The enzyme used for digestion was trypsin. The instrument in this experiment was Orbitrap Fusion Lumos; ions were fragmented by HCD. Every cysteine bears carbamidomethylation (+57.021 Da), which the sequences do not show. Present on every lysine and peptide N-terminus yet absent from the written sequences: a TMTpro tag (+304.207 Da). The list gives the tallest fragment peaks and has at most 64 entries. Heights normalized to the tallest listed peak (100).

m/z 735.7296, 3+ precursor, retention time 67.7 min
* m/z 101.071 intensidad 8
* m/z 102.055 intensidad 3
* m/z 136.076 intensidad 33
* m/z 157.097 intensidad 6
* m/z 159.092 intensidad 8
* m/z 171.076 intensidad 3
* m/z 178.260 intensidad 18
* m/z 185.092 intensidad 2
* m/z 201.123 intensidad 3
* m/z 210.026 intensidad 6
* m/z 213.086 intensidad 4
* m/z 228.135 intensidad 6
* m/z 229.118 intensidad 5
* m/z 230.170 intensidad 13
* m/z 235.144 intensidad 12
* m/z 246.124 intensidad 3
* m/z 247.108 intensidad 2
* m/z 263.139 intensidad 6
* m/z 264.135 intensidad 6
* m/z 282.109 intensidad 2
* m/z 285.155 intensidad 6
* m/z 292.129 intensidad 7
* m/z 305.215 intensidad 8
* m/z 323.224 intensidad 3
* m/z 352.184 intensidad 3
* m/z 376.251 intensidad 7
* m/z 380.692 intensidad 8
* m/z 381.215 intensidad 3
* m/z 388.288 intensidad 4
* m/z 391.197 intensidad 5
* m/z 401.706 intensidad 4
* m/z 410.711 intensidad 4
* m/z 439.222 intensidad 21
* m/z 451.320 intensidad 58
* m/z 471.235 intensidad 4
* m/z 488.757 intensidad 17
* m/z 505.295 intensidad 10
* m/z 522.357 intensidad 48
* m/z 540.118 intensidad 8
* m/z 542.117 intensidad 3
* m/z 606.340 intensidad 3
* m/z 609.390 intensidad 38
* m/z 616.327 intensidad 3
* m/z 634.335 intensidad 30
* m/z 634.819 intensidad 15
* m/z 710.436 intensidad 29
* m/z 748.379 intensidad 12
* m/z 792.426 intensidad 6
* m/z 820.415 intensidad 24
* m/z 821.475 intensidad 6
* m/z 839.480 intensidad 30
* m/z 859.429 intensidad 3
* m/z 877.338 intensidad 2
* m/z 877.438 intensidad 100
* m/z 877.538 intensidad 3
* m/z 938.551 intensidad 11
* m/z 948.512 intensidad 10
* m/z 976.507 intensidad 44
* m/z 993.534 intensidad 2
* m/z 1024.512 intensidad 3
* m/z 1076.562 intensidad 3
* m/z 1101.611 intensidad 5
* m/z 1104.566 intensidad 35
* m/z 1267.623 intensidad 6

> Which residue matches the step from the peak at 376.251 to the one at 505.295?
With a residue mass of 129.043, glutamate (E) matches the gap of 129.044.

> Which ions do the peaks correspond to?
mz,ion
877.438,b5
451.320,y1
522.357,y2
976.507,b6
609.390,y3
1104.566,b7
136.076,imm Y
839.480,y5
634.335,b3
710.436,y4
820.415,b4
235.144,internal YV-CO
938.551,y6
948.512,a6
505.295,b2
101.071,imm Q
305.215,tag ion
159.092,imm W
292.129,internal QY
376.251,b1
821.475,y5-H2O
228.135,internal VQ
792.426,a4
1267.623,b8
263.139,internal YV
157.097,internal GV
285.155,internal GVQ
264.135,internal QY-CO
391.197,internal VQY
229.118,internal VE
1101.611,y7
471.235,internal WGVQ
859.429,b5-H2O
616.327,b3-H2O
201.123,internal VE-CO
606.340,a3
102.055,imm E

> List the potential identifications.
AEEWGVQYVETSAK (99%)

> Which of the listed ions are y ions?
y1, y2, y3, y4, y5, y6 and y7.

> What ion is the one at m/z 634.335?
The peak at m/z 634.335 is the ion b3, which here means the first 3 residues (AEE), charge 1+.

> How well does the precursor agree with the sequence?
The error is +2.7 ppm relative to the theoretical m/z of 735.7276.

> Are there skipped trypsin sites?
No missed cleavages.